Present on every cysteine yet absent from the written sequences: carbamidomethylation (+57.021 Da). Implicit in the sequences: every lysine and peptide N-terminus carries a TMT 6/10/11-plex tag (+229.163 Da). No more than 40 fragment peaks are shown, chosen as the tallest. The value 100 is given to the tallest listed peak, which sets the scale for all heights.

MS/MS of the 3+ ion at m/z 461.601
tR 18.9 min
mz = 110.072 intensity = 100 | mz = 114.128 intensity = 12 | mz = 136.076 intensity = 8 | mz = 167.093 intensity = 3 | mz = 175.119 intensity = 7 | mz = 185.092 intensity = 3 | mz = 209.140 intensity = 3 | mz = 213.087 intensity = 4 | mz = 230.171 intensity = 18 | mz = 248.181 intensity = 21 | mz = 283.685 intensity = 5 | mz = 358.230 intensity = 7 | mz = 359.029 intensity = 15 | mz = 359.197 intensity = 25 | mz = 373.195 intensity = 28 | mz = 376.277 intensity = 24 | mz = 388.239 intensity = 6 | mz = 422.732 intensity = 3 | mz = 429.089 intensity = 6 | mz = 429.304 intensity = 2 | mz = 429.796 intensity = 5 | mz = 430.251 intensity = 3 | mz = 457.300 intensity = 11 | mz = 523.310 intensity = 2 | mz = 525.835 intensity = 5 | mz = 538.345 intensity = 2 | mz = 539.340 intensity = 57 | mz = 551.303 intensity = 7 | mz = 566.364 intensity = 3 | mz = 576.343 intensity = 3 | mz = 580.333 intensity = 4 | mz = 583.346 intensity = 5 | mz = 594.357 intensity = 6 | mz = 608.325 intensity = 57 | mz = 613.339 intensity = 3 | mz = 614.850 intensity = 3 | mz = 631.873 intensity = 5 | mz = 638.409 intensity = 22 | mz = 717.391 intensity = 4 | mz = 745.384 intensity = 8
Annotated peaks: y1 (376.277); y2 (539.340); y3 (638.409); b2 (388.239); b3 (551.303); b4 (608.325); b5 (745.384); b5^2+ (373.195); b6^2+ (422.732); a3 (523.310); a4 (580.333); a5 (717.391); immonium H (110.072); immonium Y (136.076); intact tag (230.171)
Proposed peptide: GTYGHVYK
Confidence: 99%
Modified residues: only the fixed ones
Molecular formula: C59[13C]8H101N13[15N]2O16
Theoretical neutral mass: 1381.7760 Da
Bond coverage: 6 of 7
Precursor neutral mass: 1381.781 Da
Order not shown by the fragments: G1-T2

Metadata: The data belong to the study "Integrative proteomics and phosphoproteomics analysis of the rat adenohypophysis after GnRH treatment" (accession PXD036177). The sample derives from Rattus norvegicus. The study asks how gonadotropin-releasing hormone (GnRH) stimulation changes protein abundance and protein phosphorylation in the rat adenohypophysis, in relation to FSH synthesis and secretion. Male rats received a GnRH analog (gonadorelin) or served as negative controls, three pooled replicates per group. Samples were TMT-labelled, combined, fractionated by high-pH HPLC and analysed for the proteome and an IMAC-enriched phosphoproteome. Recorded for this sample: material: adenohypophysis; multiplexed conditions: negative control and GnRH (gonadorelin) treated. Proteins were cut into peptides with trypsin. For these measurements the instrument was Q Exactive HF and fragmentation was done by HCD.